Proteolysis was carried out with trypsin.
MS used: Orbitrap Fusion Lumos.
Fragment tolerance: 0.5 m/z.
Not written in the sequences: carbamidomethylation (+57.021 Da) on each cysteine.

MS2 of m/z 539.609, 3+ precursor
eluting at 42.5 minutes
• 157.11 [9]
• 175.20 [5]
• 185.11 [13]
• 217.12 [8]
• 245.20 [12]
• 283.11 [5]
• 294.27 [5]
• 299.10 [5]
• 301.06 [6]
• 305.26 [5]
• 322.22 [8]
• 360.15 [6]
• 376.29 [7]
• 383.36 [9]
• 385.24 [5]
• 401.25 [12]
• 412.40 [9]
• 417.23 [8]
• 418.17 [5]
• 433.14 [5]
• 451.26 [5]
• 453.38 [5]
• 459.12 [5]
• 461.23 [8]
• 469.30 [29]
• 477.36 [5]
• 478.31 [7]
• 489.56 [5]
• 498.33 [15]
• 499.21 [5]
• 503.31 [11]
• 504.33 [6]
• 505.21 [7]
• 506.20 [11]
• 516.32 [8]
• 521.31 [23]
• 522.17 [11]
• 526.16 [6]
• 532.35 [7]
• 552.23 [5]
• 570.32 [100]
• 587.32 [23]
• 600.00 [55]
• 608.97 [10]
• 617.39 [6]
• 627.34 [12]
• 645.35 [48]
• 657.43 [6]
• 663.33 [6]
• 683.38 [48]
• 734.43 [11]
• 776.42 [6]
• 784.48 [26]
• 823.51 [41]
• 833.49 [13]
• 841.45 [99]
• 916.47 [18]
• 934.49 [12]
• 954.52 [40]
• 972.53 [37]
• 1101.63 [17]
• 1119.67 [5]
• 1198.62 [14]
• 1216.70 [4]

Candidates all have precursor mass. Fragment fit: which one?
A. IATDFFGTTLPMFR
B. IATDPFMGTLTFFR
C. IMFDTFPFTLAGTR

Candidate B.

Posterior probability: 0.99
Ions assigned:
175.20 y1
322.22 y2
469.30 y3
570.32 y4
683.38 y5
784.48 y6
841.45 y7
972.53 y8
1119.67 y9
1216.70 y10
608.97 y10++
185.11 b2
401.25 b4
498.33 b5
645.35 b6
776.42 b7
833.49 b8
417.23 b8++
934.49 b9
305.26 y2-NH3
451.26 y3-H2O
412.40 y7-H2O++
1101.63 y9-H2O
1198.62 y10-H2O
600.00 y10-H2O++
657.43 y11-H2O++
627.34 b6-H2O
916.47 b9-H2O
617.39 a6
157.11 y1-H2O or a2
499.21 b5 M+1